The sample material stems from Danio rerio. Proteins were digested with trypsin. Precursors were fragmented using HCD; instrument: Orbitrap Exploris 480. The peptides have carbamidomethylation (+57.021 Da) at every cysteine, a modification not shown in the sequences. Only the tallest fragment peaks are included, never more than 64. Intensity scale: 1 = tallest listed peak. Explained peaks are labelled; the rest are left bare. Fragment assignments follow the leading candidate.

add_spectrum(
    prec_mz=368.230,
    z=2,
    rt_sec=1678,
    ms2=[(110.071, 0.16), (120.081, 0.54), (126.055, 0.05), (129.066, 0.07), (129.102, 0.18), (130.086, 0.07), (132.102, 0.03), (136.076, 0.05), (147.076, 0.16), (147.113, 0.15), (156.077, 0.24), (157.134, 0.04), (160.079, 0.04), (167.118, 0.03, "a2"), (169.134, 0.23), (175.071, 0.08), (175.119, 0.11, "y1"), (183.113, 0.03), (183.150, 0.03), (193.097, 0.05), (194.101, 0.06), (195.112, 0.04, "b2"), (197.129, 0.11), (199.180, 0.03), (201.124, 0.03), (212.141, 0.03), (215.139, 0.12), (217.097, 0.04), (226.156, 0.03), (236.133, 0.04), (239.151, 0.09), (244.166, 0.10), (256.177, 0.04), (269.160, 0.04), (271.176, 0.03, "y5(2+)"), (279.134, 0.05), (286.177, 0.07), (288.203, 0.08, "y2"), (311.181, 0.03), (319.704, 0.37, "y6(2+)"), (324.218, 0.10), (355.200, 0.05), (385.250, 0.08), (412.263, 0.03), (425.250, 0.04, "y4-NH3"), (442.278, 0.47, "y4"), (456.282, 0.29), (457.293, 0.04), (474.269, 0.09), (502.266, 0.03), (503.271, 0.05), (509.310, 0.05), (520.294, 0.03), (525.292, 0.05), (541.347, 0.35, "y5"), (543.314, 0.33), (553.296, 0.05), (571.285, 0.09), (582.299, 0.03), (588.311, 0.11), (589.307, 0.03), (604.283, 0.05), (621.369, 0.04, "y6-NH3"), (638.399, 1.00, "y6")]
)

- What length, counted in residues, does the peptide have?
  A total of 7 residues.

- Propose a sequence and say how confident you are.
  PPVGPLR [secure, 99%]

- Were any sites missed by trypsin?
  Count: 0.